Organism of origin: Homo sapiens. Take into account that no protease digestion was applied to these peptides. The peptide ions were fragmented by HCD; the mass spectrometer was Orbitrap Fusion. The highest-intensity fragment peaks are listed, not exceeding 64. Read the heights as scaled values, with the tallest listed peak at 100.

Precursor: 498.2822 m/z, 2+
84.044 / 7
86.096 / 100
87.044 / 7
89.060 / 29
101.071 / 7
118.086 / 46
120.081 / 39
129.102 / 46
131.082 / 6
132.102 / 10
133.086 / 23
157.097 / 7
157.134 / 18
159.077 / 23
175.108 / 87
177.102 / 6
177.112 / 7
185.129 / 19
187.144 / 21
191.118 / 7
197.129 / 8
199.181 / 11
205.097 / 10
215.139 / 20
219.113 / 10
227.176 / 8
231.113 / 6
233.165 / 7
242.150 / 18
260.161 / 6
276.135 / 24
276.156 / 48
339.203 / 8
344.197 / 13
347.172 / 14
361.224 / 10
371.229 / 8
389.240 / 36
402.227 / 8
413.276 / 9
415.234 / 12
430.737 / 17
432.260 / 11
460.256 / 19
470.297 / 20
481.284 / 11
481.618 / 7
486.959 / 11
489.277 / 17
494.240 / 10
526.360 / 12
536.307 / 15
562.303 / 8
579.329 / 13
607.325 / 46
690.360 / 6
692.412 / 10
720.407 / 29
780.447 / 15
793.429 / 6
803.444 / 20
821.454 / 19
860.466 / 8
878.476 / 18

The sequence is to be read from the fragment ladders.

Neutral mass 994.550 Da (precursor m/z 498.2822, 2+).

From a start of water plus a proton (19.018), the y ions read from the C-terminal end:
y1 118.086: +99.068 = V
y2 175.108: +57.022 = G
y3 276.156: +101.048 = T
y4 389.240: +113.084 = L/I
y5 536.307: +147.067 = F
Last y ion to MH+: 459.25 = a gap, not read here

b ions, from the N-terminus, starting at a proton (1.007):
b2 185.129: +184.122 = a gap that may be A + L/I (this step gives no order)
b3 242.150: +57.021 = G
b5 460.256: +218.106 = a gap that may be A + F (this step gives no order)
b6 607.325: +147.069 = F
b7 720.407: +113.082 = L/I
b8 821.454: +101.047 = T
b9 878.476: +57.022 = G
Whole peptide (MH+, less water) minus the last b ion: 99.07 = V

That gives {184.122}G{218.106}FLTGV; these steps do not settle the rest. Leu and Ile weigh the same, so both are written L.

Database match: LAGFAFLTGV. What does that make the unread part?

The gap of 184.122 is LA, calculated 184.121.
The gap of 218.106 is FA, calculated 218.106.
Peptide mass: 994.549 Da (calculated).

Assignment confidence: firm
Interpreted peaks:
- immonium L/I, 86.096
- y1, 118.086
- immonium F, 120.081
- int(TG-CO), 131.082
- y2-H2O, 157.097
- a2, 157.134
- int(TG), 159.077
- y2, 175.108
- int(GF-CO), 177.102
- b2, 185.129
- int(LT-CO), 187.144
- int(FA-CO), 191.118
- int(LT-H2O), 197.129
- int(GF), 205.097
- int(LT), 215.139
- int(FA), 219.113
- b3, 242.150
- int(AGF), 276.135
- y3, 276.156
- int(AGFA), 347.172
- y4-H2O, 371.229
- y4, 389.240
- a5, 432.260
- b5, 460.256
- parent-H2O²⁺, 489.277
- y5, 536.307
- a6, 579.329
- b6, 607.325
- a7, 692.412
- b7, 720.407
- y8-H2O, 793.429
- b8-H2O, 803.444
- b8, 821.454
- b9-H2O, 860.466
- b9, 878.476